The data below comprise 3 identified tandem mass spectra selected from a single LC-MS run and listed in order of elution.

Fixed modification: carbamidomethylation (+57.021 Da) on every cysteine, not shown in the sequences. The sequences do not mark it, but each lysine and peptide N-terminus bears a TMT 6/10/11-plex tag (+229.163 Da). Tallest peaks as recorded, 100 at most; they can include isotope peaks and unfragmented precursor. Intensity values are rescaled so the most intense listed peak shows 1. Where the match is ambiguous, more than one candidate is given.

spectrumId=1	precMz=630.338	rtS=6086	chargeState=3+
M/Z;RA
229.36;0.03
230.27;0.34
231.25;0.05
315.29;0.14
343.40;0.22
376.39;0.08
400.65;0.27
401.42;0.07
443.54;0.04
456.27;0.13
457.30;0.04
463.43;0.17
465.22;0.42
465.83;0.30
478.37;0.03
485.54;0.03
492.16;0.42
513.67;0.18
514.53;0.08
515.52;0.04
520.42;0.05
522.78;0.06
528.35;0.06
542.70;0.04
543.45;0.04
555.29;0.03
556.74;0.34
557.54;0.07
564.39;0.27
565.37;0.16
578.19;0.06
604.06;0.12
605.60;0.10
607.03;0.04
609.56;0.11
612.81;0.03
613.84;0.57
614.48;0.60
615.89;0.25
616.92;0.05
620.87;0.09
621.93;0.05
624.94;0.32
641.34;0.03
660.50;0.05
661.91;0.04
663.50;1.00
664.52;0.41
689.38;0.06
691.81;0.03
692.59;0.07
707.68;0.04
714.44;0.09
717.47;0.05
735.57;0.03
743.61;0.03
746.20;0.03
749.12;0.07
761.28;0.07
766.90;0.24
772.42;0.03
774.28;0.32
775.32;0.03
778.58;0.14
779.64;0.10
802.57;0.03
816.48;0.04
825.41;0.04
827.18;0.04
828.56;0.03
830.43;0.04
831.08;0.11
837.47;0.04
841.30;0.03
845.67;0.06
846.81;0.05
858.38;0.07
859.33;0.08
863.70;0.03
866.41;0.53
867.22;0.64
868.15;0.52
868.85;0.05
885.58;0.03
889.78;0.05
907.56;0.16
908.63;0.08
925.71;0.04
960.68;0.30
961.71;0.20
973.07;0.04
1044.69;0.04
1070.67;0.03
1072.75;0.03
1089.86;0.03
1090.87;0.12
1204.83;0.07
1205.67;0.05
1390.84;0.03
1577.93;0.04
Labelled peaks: 315.29 (a(1)), 343.40 (b(1)), 376.39 (y(1)), 463.43 (y(2)), 485.54 (a(3)), 492.16 (b(7)++), 522.78 (y(7)++), 556.74 (b(8)++), 564.39 (y(3)), 613.84 (b(9)++), 660.50 (b(4)), 663.50 (y(4)), 664.52 (y(4) M+1), 717.47 (b(5)), 774.28 (y(12)++), 778.58 (y(5)), 828.56 (b(6)-NH3), 845.67 (b(6)), 907.56 (y(6)), 908.63 (y(6) M+1), 1044.69 (y(7))
Leading candidate: IGIFGQDEDVTSK + a sodium ion in place of a proton (+21.982 Da) (site open), 90%
Neutral mass: 1887.992 Da

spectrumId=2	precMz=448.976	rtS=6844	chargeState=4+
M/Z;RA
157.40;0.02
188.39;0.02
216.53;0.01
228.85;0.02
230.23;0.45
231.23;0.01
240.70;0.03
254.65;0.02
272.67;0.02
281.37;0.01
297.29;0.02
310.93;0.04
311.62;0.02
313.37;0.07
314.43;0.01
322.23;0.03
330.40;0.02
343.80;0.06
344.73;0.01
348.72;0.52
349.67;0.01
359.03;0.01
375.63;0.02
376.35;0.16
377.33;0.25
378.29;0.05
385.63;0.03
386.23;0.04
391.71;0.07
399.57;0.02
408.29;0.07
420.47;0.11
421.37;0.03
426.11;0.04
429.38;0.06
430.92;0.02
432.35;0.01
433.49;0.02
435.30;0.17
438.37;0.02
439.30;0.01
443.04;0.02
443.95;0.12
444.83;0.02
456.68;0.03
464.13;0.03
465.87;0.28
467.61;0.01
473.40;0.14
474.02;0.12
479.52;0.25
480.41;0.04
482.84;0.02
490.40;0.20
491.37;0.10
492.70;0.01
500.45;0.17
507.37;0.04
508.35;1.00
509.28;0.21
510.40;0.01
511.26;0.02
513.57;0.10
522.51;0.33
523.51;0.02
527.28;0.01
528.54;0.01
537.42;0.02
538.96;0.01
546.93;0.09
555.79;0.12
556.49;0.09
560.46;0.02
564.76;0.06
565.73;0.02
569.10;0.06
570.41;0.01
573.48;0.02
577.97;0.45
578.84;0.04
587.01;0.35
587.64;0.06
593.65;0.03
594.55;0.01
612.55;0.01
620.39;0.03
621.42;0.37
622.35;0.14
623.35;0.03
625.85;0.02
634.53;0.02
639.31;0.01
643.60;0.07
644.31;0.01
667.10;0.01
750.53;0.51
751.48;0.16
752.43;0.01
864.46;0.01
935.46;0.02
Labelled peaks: 376.35 (y(1)), 377.33 (b(1)), 378.29 (b(1) M+1), 465.87 (y(6)++), 473.40 (y(2)-NH3), 490.40 (y(2)), 508.35 (b(2)), 509.28 (b(2) M+1), 522.51 (y(7)++), 577.97 (y(8)-H2O++), 587.01 (y(8)++), 621.42 (b(3)), 622.35 (b(3) M+1), 750.53 (b(4)), 751.48 (b(4) M+1)
Leading candidate: FMIELDGTENK + a calcium ion in place of two protons (+37.947 Da) (site open), 90%
Neutral mass: 1791.875 Da

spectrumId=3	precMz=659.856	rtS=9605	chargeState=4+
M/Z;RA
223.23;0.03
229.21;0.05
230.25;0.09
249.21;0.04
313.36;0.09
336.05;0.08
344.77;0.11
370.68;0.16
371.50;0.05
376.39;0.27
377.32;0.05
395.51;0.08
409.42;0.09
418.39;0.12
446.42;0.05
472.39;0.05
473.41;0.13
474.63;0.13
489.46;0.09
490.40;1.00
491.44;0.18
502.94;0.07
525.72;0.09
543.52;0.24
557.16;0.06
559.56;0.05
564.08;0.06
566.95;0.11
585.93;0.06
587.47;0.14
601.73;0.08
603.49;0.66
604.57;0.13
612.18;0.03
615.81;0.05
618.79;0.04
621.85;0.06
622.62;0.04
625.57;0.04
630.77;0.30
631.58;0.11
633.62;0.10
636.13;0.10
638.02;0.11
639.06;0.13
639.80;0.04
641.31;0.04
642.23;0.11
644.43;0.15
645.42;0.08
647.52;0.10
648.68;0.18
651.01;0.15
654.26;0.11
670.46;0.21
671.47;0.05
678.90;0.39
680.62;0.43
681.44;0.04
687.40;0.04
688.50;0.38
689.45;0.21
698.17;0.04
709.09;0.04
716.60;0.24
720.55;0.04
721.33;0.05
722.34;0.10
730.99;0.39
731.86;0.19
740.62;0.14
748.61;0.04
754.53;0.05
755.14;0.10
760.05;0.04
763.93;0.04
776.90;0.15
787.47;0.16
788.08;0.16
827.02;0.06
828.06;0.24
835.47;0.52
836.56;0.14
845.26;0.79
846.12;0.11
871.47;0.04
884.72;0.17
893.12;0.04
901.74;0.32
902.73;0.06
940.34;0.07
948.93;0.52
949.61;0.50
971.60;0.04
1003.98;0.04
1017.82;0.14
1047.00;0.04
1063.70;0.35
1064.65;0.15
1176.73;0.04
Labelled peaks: 376.39 (y(1)), 377.32 (y(1) M+1), 446.42 (y(5)++), 472.39 (y(2)-H2O), 473.41 (b(2) or y(2)-NH3), 490.40 (y(2)), 491.44 (y(2) M+1), 502.94 (y(6)++), 525.72 (y(11)+++), 566.95 (y(7)++), 587.47 (b(3)), 601.73 (y(13)+++), 603.49 (y(3)), 604.57 (y(3) M+1), 670.46 (b(4)-H2O), 671.47 (b(4)-H2O M+1), 680.62 (y(9)++), 688.50 (b(4)), 689.45 (b(4) M+1), 730.99 (y(10)++), 740.62 (y(4)), 787.47 (y(11)++), 835.47 (b(5)), 836.56 (b(5) M+1), 845.26 (y(12)++), 901.74 (y(13)++), 948.93 (b(14)++), 1017.82 (b(15)++), 1063.70 (b(7)), 1064.65 (b(7) M+1), 1176.73 (b(8))
Leading candidate: NENTFLDLTVQQIEHLNK and a sodium ion in place of a proton (+21.982 Da), position not fixed by the fragments, 90%
Neutral mass: 2635.395 Da

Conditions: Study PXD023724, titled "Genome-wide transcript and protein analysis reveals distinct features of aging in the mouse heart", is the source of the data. The sample material stems from Mus musculus. Sample conditions: strain: Diversity Outbred; material: heart; mixed in run: 10 mice of ages 6, 12 and 18 months, both sexes. The proteins were cleaved with trypsin. Peptides were fragmented with CID and the spectra were recorded on Orbitrap Fusion. Fragment m/z values are accurate only to about 0.5.